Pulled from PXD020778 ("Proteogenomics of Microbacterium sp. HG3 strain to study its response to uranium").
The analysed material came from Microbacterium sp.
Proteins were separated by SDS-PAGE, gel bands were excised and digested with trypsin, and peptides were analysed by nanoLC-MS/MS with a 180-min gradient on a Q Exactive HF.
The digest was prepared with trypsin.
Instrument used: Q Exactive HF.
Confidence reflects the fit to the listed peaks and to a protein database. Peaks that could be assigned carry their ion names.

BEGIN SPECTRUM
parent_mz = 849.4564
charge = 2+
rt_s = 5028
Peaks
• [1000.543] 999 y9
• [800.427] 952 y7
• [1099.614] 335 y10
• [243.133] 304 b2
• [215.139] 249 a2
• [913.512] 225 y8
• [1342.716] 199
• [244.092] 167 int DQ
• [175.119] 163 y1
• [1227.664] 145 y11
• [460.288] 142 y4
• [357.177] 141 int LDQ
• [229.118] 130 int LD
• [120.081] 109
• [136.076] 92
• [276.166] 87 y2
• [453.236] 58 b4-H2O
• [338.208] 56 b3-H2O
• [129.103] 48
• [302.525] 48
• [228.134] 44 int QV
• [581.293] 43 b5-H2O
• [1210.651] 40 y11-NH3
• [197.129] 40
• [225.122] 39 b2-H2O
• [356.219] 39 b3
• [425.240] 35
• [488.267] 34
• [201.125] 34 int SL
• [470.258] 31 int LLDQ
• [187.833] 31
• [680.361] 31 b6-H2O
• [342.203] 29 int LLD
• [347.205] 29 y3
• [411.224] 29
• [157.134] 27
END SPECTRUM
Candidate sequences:
* ELLDQVSLPQDLATR (prob. 99%)
Molecular formula: C73H124N20O26
Monoisotopic mass: 1696.8996 Da
Mass error: -0.8 ppm
Bonds covered: 11 of 14
From protein: ABC transporter ATP-binding protein (MLI01_17740, A0A4Y4B7W5)
Neutral mass: 1696.898 Da